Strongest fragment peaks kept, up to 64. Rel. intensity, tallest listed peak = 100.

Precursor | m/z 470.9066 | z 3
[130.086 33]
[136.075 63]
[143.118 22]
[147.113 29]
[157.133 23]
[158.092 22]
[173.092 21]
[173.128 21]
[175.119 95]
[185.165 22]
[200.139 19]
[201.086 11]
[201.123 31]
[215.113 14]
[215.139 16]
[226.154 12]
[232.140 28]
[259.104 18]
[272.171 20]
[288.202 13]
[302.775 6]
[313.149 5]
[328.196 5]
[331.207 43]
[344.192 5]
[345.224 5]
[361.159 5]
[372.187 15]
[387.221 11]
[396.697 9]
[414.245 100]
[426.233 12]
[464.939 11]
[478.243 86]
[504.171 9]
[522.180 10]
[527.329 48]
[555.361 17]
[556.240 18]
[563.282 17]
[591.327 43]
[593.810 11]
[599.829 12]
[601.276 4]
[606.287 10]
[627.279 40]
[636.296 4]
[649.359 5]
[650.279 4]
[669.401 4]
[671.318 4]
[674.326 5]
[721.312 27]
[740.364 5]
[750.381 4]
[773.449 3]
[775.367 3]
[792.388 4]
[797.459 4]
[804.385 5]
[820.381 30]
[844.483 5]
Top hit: AKQYDDVIM[Oxidation]VGR
Estimated confidence: 99%
Could also be: none found
Molecular formula: C60H99N17O20S; Mass error: +0.5 ppm; Share of listed intensity explained: 54%; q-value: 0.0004; Measured neutral mass: 1409.698 Da; Order not fixed by the main ion series: A1-K2, Y4-D5
Annotation: 136.075 Y immonium; 158.092 y1-17; 175.119 y1; 200.139 b2; 215.113 y2-17; 232.140 y2; 328.196 b3; 331.207 y3; 361.159 b6^2+; 414.245 y4-64; 478.243 y4; 522.180 int QYDD; 527.329 y5-64; 591.327 y5; 606.287 b5; 721.312 b6; 792.388 a7; 820.381 b7

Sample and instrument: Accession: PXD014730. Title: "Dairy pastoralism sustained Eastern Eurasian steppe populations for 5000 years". Sample details: organism: Homo sapiens (ancient); material: dental calculus; extract: demineralized, SP3 protein extraction. Proteolysis: trypsin. Source instrument: Q Exactive.